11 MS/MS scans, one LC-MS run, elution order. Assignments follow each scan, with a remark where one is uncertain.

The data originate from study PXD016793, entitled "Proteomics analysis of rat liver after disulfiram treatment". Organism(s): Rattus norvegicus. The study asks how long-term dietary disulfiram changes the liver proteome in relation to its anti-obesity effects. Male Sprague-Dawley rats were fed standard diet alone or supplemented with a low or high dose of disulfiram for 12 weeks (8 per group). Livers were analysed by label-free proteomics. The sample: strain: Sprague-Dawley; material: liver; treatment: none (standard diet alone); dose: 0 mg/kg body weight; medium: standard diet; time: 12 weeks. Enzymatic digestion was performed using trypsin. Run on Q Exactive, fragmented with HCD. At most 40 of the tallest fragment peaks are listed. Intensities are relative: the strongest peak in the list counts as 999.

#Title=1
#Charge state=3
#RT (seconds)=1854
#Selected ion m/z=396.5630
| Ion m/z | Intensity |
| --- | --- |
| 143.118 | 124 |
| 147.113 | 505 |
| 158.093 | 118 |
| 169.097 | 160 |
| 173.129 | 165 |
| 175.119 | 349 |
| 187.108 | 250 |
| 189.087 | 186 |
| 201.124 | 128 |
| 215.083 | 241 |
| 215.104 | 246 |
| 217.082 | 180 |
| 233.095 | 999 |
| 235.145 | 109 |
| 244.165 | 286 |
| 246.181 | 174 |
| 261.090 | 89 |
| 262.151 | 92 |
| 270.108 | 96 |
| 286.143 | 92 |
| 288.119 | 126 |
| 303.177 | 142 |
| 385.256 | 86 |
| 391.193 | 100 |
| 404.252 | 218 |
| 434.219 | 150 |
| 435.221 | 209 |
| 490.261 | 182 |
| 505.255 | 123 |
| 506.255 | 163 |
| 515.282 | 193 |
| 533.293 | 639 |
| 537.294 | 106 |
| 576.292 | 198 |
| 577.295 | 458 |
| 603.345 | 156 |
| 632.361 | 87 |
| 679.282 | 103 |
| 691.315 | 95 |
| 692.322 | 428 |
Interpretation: ISEEDKLKPK with an M+1 precursor
Probability correct: 0.45
Ion assignments: 147.11 -> y1, 244.17 -> y2, 537.29 -> y9(2+), 201.12 -> b2, 173.13 -> a2

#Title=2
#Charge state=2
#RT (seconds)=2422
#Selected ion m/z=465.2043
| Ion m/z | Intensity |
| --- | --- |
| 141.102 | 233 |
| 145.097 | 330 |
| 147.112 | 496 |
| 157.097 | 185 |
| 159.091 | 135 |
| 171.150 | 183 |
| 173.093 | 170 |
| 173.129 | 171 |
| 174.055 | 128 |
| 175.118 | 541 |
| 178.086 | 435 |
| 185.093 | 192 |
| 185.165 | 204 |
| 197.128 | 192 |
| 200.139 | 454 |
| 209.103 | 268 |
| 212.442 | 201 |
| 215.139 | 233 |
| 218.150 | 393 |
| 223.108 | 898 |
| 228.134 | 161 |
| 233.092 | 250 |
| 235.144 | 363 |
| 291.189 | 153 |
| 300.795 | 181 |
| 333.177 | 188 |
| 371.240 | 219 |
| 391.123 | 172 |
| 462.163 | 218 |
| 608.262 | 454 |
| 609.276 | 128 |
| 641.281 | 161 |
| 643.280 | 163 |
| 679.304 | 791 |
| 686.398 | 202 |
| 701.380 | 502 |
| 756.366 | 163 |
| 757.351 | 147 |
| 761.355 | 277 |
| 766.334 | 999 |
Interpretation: YSAGW[+31.9898]DAK
Probability correct: 0.90
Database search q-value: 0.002; Residues the ladder does not order: G4-W5
Ion assignments: 147.11 -> y1, 218.15 -> y2, 333.18 -> y3, 608.26 -> y5, 679.30 -> y6, 766.33 -> y7, 200.14 -> y2-H2O, 233.09 -> b2-H2O, 223.11 -> a2, 391.12 -> internal GW[+31.9898]D, 462.16 -> internal AGW[+31.9898]D, 159.09 -> imm W

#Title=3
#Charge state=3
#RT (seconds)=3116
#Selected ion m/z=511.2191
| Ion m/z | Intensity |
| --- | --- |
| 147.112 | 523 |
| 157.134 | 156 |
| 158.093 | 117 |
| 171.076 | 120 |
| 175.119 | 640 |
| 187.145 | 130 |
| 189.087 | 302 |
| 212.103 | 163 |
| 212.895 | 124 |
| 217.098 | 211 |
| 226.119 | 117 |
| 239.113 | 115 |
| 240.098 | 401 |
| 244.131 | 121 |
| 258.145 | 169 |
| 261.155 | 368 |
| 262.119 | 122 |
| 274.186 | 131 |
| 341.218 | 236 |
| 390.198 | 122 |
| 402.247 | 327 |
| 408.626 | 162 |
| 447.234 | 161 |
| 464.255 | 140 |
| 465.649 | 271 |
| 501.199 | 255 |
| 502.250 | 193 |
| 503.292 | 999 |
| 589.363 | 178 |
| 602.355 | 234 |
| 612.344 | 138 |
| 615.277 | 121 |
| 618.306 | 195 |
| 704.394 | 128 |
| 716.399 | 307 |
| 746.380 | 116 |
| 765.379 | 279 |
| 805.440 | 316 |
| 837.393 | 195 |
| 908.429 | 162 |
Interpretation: FNSANEDNVTQVR + a calcium ion in place of two protons (+37.947 Da) (site open)
Probability correct: 0.90
Taxon: Rattus norvegicus
Ion assignments: 175.12 -> y1, 274.19 -> y2, 402.25 -> y3, 503.29 -> y4, 602.36 -> y5, 716.40 -> y6, 262.12 -> b2, 158.09 -> y1-NH3

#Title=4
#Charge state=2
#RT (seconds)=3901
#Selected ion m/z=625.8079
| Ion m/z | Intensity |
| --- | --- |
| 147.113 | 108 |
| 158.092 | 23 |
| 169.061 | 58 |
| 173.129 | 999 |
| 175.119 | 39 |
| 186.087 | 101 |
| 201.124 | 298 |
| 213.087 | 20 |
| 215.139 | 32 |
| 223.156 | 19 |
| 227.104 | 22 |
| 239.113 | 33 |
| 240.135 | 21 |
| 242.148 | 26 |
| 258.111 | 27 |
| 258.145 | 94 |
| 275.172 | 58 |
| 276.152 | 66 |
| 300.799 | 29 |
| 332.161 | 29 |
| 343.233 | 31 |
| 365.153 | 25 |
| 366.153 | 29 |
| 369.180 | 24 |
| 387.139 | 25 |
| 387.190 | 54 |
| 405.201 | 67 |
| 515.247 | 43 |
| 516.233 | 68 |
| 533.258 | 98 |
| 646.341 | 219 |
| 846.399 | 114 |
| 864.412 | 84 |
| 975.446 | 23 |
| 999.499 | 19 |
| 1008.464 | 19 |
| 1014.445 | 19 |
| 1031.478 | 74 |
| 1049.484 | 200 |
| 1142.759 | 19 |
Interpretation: EKEIQW[+31.9898]ETR
Probability correct: 0.40
Ion assignments: 175.12 -> y1, 864.41 -> y6, 258.15 -> b2, 387.19 -> b3, 846.40 -> b6, 975.45 -> b7, 158.09 -> y1-NH3, 240.14 -> b2-H2O, 369.18 -> b3-H2O

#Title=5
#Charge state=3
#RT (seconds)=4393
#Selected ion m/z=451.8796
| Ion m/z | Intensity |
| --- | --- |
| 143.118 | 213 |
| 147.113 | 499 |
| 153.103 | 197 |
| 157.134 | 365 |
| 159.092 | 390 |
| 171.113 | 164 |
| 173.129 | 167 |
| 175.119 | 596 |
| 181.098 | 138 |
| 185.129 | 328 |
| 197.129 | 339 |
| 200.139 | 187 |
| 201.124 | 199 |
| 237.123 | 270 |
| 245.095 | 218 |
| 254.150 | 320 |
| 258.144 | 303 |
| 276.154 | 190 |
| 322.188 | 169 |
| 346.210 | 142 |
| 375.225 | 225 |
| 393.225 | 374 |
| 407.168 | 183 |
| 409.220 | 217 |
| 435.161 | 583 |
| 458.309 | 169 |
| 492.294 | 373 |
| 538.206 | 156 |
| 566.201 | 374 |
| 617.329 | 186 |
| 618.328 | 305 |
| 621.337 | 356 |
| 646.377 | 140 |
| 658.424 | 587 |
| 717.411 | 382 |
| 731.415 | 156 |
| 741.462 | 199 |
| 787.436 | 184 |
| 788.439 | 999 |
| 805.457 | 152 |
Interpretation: [-18.0106]-EGEHMINWVEK
Probability correct: 0.70
Ion assignments: 147.11 -> y1, 276.15 -> y2, 375.23 -> y3, 788.44 -> y6, 435.16 -> b4, 566.20 -> b5, 258.14 -> y2-H2O, 407.17 -> a4, 538.21 -> a5, 159.09 -> imm W

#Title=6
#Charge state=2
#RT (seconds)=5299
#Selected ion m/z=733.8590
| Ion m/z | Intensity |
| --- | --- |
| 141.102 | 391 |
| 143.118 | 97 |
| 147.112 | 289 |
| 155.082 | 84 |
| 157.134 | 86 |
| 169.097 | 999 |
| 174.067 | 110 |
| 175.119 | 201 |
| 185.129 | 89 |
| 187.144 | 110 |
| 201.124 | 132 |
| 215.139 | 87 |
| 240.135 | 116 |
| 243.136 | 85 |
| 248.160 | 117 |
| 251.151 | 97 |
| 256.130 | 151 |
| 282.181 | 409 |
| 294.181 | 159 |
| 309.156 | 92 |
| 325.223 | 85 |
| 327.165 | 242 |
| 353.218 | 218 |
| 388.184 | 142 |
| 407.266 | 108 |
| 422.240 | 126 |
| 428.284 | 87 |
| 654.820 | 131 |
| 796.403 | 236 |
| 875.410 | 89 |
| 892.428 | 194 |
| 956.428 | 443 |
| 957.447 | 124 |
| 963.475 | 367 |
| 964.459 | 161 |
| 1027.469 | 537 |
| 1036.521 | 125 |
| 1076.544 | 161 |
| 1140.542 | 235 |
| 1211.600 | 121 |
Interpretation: SAPALAC[+57.0215]GNAM[+15.9949]IFK
Probability correct: 0.99
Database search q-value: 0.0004; Taxon: Rattus norvegicus; Residues the ladder does not order: S1-A2, G8-M11
Ion assignments: 147.11 -> y1, 294.18 -> y2, 407.27 -> y3, 796.40 -> y7, 956.43 -> y8, 1027.47 -> y9, 1140.54 -> y10, 1211.60 -> y11, 654.82 -> y12(2+), 256.13 -> b3, 327.17 -> b4, 892.43 -> y8-CH4SO, 963.48 -> y9-CH4SO, 309.16 -> b4-H2O, 422.24 -> b5-H2O, 240.14 -> internal APA, 282.18 -> internal PAL, 353.22 -> internal APAL

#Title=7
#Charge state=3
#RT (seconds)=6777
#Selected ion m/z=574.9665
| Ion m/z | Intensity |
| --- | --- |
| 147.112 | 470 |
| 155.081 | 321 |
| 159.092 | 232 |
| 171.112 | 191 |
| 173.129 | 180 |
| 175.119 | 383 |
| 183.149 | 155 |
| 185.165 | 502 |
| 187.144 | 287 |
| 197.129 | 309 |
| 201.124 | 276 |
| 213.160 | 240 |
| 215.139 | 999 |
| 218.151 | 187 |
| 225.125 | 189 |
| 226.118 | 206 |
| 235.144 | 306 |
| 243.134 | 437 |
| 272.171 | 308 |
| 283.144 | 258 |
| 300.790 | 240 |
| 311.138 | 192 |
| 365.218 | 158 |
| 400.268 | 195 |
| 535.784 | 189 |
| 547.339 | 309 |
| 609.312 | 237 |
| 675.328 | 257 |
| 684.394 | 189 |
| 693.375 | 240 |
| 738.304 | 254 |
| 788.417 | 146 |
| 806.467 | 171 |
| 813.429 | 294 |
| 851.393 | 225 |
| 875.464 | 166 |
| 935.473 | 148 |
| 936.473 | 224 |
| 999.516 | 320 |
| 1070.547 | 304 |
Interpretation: ELVYFAWEHFKPR with an M+1 precursor
Probability correct: 0.99
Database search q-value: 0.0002; Taxon: Rattus norvegicus; Residues the ladder does not order: E1-L2, V3-Y4
Ion assignments: 175.12 -> y1, 272.17 -> y2, 400.27 -> y3, 547.34 -> y4, 684.39 -> y5, 813.43 -> y6, 999.52 -> y7, 1070.55 -> y8, 535.78 -> y8(2+), 609.31 -> y9(2+), 243.13 -> b2, 788.42 -> y12-NH3(2+), 225.13 -> b2-H2O, 215.14 -> a2, 185.17 -> internal LV-CO, 213.16 -> internal LV, 283.14 -> internal YF-CO, 311.14 -> internal YF, 159.09 -> imm W

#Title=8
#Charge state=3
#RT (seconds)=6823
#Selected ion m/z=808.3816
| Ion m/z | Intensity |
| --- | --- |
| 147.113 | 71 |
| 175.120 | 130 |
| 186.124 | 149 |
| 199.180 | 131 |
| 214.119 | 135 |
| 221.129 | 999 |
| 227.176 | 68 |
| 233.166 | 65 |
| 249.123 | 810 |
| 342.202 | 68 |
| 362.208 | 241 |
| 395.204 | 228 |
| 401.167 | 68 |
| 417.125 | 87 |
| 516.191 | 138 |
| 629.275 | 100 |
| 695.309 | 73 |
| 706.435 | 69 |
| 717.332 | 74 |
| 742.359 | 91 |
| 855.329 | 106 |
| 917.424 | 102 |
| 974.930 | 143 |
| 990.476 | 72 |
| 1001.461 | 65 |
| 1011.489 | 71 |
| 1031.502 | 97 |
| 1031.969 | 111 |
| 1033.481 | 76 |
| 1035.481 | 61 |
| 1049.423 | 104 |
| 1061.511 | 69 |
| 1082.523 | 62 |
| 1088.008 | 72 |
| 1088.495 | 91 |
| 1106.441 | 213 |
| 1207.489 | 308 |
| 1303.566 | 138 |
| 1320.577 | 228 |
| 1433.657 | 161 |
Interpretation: TFLLDGDEVIITGH[+57.0215]C[+57.0215]QGDGYR
Probability correct: 0.90
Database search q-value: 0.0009; Taxon: Rattus norvegicus; Residues the ladder does not order: T1-F2, D5-V9, H14-C15, Q16-D18, G19-Y20
Ion assignments: 175.12 -> y1, 395.20 -> y3, 695.31 -> y6, 1049.42 -> y8, 1106.44 -> y9, 1207.49 -> y10, 1320.58 -> y11, 1433.66 -> y12, 717.33 -> y12(2+), 974.93 -> y17(2+), 1088.01 -> y19(2+), 249.12 -> b2, 362.21 -> b3, 990.48 -> b9, 221.13 -> a2, 199.18 -> internal LL-CO, 227.18 -> internal LL, 342.20 -> internal LLD, 401.17 -> internal LDGD, 417.13 -> internal DGDE

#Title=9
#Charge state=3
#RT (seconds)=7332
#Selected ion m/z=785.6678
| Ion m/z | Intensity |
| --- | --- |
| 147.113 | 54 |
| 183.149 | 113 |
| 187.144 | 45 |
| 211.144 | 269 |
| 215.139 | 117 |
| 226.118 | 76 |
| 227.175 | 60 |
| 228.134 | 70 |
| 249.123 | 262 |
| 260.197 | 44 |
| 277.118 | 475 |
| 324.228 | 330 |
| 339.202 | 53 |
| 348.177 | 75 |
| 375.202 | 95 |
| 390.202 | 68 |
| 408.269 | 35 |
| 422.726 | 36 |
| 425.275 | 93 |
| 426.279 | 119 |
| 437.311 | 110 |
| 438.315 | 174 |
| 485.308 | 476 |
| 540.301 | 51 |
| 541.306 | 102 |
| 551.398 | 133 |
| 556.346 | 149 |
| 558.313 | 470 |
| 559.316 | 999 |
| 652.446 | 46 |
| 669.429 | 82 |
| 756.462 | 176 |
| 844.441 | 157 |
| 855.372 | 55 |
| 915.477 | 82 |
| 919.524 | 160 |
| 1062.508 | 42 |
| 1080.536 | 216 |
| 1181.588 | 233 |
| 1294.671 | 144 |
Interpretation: unassigned

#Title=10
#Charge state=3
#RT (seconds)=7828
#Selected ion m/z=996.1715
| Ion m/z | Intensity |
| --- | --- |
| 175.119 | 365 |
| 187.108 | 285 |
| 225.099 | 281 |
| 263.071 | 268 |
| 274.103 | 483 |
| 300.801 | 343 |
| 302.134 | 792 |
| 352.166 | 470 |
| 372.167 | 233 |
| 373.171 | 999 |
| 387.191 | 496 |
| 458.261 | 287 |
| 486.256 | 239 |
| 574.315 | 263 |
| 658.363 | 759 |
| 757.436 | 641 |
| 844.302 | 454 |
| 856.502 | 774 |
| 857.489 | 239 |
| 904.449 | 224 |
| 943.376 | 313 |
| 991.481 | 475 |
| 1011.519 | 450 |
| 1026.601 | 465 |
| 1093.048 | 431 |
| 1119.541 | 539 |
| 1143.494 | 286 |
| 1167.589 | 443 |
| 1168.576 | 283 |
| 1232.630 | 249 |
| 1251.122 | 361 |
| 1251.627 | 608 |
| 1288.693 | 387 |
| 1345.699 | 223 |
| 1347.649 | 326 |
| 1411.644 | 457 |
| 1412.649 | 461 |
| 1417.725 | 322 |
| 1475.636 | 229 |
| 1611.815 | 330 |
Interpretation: VSDAISTQYPVVDH[+57.0215]EFDAVVVGAGGAGLR
Probability correct: 0.70
Ion assignments: 175.12 -> y1, 658.36 -> y8, 757.44 -> y9, 856.50 -> y10, 1026.60 -> y12, 1288.69 -> y14, 1417.73 -> y15, 1611.82 -> y16, 1011.52 -> y20(2+), 1093.05 -> y21(2+), 1251.12 -> y24(2+), 187.11 -> b2, 302.13 -> b3, 373.17 -> b4, 486.26 -> b5, 904.45 -> y18-H2O(2+), 458.26 -> a5, 274.10 -> internal SDA, 1251.63 -> y24(2+) 13C

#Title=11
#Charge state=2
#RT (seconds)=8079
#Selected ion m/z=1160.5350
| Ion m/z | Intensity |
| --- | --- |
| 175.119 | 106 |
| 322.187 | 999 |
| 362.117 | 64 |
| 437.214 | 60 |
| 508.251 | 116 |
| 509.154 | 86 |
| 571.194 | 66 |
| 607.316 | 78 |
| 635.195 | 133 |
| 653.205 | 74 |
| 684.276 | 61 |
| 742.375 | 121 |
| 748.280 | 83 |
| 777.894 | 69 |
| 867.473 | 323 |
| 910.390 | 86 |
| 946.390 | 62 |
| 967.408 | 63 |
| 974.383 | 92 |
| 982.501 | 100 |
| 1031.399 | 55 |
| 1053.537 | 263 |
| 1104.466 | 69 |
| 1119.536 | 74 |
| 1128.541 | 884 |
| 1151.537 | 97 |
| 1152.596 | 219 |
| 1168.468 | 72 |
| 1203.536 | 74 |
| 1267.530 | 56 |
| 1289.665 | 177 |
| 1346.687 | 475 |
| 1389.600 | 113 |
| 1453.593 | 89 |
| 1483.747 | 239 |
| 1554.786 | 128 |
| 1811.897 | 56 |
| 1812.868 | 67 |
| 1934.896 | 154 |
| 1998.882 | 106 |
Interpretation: C[+39.9949]AFM[+15.9949]GSLAHGHVADFLVADFR
Probability correct: 0.70
Ion assignments: 175.12 -> y1, 322.19 -> y2, 437.21 -> y3, 508.25 -> y4, 607.32 -> y5, 867.47 -> y7, 982.50 -> y8, 1053.54 -> y9, 1152.60 -> y10, 1289.67 -> y11, 1346.69 -> y12, 1483.75 -> y13, 742.38 -> y13(2+), 1554.79 -> y14, 777.89 -> y14(2+), 362.12 -> b3, 509.15 -> b4, 653.21 -> b6, 974.38 -> b9, 1031.40 -> b10, 1168.47 -> b11, 1267.53 -> b12, 1453.59 -> b14, 1998.88 -> b19, 635.20 -> b6-H2O, 748.28 -> b7-H2O, 910.39 -> b9-CH4SO, 967.41 -> b10-CH4SO, 1104.47 -> b11-CH4SO, 1203.54 -> b12-CH4SO, 1389.60 -> b14-CH4SO, 1934.90 -> b19-CH4SO, 946.39 -> a9, 1128.54 -> prec-CH4SO(2+), 1151.54 -> prec-H2O(2+)